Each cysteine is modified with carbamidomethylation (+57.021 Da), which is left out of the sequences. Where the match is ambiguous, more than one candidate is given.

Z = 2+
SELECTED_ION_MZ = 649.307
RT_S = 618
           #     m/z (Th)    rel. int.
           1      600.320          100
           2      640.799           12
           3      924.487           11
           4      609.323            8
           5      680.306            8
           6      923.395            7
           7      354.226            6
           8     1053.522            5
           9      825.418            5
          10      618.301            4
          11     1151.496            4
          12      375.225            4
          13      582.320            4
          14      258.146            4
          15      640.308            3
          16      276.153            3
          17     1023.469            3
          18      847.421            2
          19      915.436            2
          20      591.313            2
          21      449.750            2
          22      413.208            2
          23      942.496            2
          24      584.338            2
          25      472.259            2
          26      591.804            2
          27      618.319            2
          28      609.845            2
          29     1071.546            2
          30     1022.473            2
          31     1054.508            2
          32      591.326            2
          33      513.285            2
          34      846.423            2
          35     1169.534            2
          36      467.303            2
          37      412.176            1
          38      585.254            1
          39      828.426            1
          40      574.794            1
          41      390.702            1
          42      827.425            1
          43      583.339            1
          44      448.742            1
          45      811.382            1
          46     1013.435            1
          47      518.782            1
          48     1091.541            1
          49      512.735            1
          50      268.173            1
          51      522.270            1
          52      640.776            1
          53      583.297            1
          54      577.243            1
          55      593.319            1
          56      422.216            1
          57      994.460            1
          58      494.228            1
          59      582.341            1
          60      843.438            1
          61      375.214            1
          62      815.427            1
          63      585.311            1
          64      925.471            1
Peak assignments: 258.146 (y2-H2O), 268.173 (b2-NH3), 276.153 (y2), 354.226 (b3-H3PO4), 375.225 (y3), 413.208 (b7-H3PO4²⁺), 467.303 (b4-H3PO4), 522.270 (y9-H3PO4²⁺), 582.341 (b5-H3PO4), 600.320 (parent-H3PO4²⁺), 618.301 (y5), 640.308 (parent-H2O²⁺), 640.799 (parent-NH3²⁺), 680.306 (b5), 825.418 (b7-H3PO4), 828.426 (y7-H2O), 846.423 (y7), 915.436 (y8-H3PO4), 923.395 (b7), 924.487 (b8-H3PO4), 1013.435 (y8), 1022.473 (b8), 1053.522 (b9-H3PO4), 1151.496 (b9)
First choice: RKS[Phospho]LDNEVEK
Est. probability: 0.99
Mods: phosphorylation on S3 | Elemental formula: C50H89N16O22P | Theoretical neutral mass: 1296.6075 Da | Matched intensity: 73% | Backbone bonds with an ion: 6 of 9 | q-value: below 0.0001 | Protein match: Nostrin (NOSTRIN, Q8IVI9) | Species: Homo sapiens | Stretches of unproven order: R1-K2, L4-D5, N6-E7

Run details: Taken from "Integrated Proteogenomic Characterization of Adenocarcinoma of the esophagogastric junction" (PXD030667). Sample: Homo sapiens. Digest: trypsin. Instrument for these spectra: autoflex.